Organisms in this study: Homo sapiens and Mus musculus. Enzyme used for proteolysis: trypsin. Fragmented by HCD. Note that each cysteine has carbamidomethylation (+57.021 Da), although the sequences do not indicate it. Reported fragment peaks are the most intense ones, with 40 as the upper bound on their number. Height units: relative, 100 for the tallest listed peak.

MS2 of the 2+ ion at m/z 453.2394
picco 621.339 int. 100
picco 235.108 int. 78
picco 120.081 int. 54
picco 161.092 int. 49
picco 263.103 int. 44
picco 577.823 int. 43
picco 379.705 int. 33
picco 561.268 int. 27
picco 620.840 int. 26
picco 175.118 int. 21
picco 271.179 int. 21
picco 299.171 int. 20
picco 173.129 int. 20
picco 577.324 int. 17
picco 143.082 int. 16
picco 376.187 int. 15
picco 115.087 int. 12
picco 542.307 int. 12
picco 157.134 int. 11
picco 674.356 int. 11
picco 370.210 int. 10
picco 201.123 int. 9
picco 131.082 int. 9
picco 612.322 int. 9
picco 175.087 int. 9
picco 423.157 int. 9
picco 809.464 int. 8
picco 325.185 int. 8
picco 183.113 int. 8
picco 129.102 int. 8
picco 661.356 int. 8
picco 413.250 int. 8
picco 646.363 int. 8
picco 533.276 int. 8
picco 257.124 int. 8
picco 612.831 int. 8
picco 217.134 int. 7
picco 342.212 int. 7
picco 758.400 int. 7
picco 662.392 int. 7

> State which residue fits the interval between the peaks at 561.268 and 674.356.
A residue mass of 113.084, that of leucine or isoleucine (L/I), matches the observed gap of 113.088.

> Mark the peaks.
161.092,y2 +AA
263.103,b2 +DF
376.187,b3 +L
561.268,b6 +AGG
674.356,b7 +I
143.082,y2-H2O
235.108,a2
533.276,a6
299.171,internal LAGG
120.081,Imm-F

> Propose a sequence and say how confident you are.
1. DFLAGGIAAA 0.99

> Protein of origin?
ADP/ATP translocase 3 (SLC25A6, P12236, Homo sapiens), residues 11 to 20 (other genes whose proteins hold it: 1).

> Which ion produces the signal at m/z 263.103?
m/z 263.103 = b2; the first 2 residues (DF), charge 1+.

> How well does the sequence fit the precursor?
Theory gives m/z 453.2400; the error is then -1.3 ppm.

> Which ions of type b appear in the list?
b2, b3, b6 and b7.